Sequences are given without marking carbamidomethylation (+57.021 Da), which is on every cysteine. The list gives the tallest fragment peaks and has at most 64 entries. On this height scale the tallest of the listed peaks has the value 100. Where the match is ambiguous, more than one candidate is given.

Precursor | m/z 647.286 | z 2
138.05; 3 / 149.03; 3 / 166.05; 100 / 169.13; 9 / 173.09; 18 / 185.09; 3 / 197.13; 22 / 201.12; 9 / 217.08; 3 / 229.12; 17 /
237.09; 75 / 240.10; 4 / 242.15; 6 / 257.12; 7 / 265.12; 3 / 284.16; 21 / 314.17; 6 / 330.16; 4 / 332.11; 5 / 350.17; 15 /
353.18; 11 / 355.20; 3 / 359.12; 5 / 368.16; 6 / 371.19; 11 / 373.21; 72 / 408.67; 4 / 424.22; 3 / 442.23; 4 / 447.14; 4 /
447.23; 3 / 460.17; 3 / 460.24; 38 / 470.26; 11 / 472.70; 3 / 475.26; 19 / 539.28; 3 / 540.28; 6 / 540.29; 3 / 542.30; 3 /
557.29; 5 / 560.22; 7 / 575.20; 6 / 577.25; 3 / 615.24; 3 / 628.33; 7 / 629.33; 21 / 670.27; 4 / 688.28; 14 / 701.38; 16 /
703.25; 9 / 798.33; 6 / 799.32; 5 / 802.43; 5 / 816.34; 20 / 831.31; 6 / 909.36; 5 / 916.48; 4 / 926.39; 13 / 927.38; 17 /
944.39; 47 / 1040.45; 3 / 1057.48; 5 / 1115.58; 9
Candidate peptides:
1. IDTDDQQQLAM(+15.99) (high, 99%)
Modifications: oxidation on M11; Elemental formula: C51H84N14O23S; Calculated monoisotopic mass: 1292.5554 Da; Measured neutral mass: 1292.557 Da; Residues whose order the peaks leave open: I1-D2
Fragment annotation:
138.05; 3 [n/a] / 149.03; 3 [n/a] / 166.05; 100 [y1] / 169.13; 9 [n/a] / 173.09; 18 [y2-64] / 185.09; 3 [n/a] / 197.13; 22 [n/a] / 201.12; 9 [a2] / 217.08; 3 [int(DT)] / 229.12; 17 [b2] /
237.09; 75 [y2] / 240.10; 4 [n/a] / 242.15; 6 [int(QL)] / 257.12; 7 [int(QQ)] / 265.12; 3 [n/a] / 284.16; 21 [n/a] / 314.17; 6 [n/a] / 330.16; 4 [b3] / 332.11; 5 [int(DTD)] / 350.17; 15 [y3] /
353.18; 11 [n/a] / 355.20; 3 [n/a] / 359.12; 5 [int(DDQ)] / 368.16; 6 [n/a] / 371.19; 11 [n/a] / 373.21; 72 [n/a] / 408.67; 4 [n/a] / 424.22; 3 [n/a] / 442.23; 4 [n/a] / 447.14; 4 [int(DTDD)] /
447.23; 3 [n/a] / 460.17; 3 [int(TDDQ)] / 460.24; 38 [n/a] / 470.26; 11 [n/a] / 472.70; 3 [n/a] / 475.26; 19 [n/a] / 539.28; 3 [n/a] / 540.28; 6 [n/a] / 540.29; 3 [n/a] / 542.30; 3 [n/a] /
557.29; 5 [n/a] / 560.22; 7 [b5] / 575.20; 6 [n/a] / 577.25; 3 [n/a] / 615.24; 3 [n/a] / 628.33; 7 [n/a] / 629.33; 21 [n/a] / 670.27; 4 [b6-18] / 688.28; 14 [b6] / 701.38; 16 [n/a] /
703.25; 9 [n/a] / 798.33; 6 [b7-18] / 799.32; 5 [n/a] / 802.43; 5 [n/a] / 816.34; 20 [b7] / 831.31; 6 [n/a] / 909.36; 5 [n/a] / 916.48; 4 [n/a] / 926.39; 13 [b8-18] / 927.38; 17 [b8-17] /
944.39; 47 [b8] / 1040.45; 3 [b9-17] / 1057.48; 5 [b9] / 1115.58; 9 [n/a]

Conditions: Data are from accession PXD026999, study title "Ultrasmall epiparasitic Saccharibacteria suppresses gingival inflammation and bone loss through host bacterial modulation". Sample: Schaalia odontolytica. Sample conditions: material: cell wall; medium: brain heart infusion (BHI) broth; time: 24 h growth; extract: mutanolysin-released cell wall proteins. Digestion: trypsin. Analysis was carried out on Orbitrap Fusion.